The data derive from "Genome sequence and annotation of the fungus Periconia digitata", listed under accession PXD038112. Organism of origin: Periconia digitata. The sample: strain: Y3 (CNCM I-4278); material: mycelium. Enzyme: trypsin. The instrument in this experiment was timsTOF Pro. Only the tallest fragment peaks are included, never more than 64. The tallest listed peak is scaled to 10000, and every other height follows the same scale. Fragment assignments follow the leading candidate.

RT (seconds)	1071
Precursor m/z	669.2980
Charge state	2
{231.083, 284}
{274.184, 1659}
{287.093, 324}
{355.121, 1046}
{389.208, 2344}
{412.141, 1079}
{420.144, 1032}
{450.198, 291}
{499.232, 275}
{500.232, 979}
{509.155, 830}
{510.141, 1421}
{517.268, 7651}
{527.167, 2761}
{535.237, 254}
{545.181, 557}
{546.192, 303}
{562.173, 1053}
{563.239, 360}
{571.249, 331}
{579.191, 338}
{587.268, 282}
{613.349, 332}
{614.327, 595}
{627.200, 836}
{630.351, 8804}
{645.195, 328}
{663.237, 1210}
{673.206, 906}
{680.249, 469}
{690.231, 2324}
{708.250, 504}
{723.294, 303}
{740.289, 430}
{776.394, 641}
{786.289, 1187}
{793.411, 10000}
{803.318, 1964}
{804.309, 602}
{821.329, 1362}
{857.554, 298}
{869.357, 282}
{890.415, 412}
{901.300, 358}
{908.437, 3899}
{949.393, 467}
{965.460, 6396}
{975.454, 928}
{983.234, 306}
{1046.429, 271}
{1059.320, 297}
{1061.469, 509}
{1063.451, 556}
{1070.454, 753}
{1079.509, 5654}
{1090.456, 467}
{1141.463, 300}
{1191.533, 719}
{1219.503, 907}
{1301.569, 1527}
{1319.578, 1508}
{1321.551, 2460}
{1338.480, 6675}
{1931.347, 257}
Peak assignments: {"y2 +VR": 274.184, "y3 +D": 389.208, "y4 +Q": 517.268, "y5 +I": 630.351, "y6 +Y": 793.411, "y7 +D": 908.437, "y8 +G": 965.460, "y9 +N": 1079.509, "b5": 545.181, "b6 +Y": 708.250, "b7 +I": 821.329, "b8 +Q": 949.393, "y4-NH3": 500.232, "y6-NH3": 776.394, "y7-H2O": 890.415, "y10-NH3": 1191.533, "b3-H2O": 355.121, "b4-H2O": 412.141, "b5-H2O": 527.167, "b6-H2O": 690.231, "b7-H2O": 803.318, "b7-NH3": 804.309, "a6": 680.249}
Candidate sequences:
* EENGDYIQDVR (confidence 99%)
Chemical formula: C55H84N16O23
Precursor mass error: -6.0 ppm
Share of listed intensity explained: 66%
Cleavages seen: 8 of 10
Protein match: RNB domain-containing protein (PDIGIT_LOCUS819, A0A9W4U3Q2)
Protein positions: 1336-1346
Protein's organism: Periconia digitata
Order taken from the database: V10-R11